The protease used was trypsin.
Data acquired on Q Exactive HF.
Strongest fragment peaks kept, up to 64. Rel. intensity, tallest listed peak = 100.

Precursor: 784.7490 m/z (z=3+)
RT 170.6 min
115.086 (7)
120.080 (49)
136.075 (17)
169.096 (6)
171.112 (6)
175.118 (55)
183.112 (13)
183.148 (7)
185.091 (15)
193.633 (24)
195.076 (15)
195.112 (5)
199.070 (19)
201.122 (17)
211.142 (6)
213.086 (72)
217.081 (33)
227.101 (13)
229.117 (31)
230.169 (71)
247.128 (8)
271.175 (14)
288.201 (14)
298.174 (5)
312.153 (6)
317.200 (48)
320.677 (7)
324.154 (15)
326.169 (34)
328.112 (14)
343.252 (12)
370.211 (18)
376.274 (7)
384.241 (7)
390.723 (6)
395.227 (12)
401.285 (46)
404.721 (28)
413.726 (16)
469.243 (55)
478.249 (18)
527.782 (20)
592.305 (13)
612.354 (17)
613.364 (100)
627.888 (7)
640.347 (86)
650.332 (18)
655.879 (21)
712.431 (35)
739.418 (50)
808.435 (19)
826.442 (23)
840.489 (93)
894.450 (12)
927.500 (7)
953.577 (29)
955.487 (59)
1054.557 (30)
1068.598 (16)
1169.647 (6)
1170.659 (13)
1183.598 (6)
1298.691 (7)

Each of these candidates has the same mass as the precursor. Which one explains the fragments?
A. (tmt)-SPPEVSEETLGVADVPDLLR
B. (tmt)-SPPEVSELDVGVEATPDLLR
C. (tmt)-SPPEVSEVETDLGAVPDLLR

Answer: C
Counting the matched b and y ions gives 11 for A, 12 for B and 17 for C.

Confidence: 99%
Fragment matches:
m/z 171.11: int(LG)
m/z 175.12: y(1)
m/z 185.09: int(PD-CO)
m/z 195.11: int(PP)
m/z 199.07: int(SE-H2O)
m/z 201.12: int(EV-CO)
m/z 213.09: int(PD)
m/z 217.08: int(SE)
m/z 227.10: int(PE)
m/z 229.12: int(EV)
m/z 230.17: intact tag
m/z 271.18: y(2)-NH3
m/z 288.20: y(2)
m/z 312.15: int(VPD)
m/z 317.20: b(1)
m/z 324.15: int(PPE)
m/z 326.17: int(PEV)
m/z 401.29: y(3)
m/z 612.35: a(4)
m/z 613.36: y(5)
m/z 640.35: b(4)
m/z 712.43: y(6)
m/z 739.42: b(5)
m/z 808.44: b(6)-H2O
m/z 826.44: b(6)
m/z 840.49: y(8)
m/z 953.58: y(9)
m/z 955.49: b(7)
m/z 1054.56: b(8)
m/z 1068.60: y(10)
m/z 1169.65: y(11)
m/z 1183.60: b(9)
m/z 1298.69: y(12)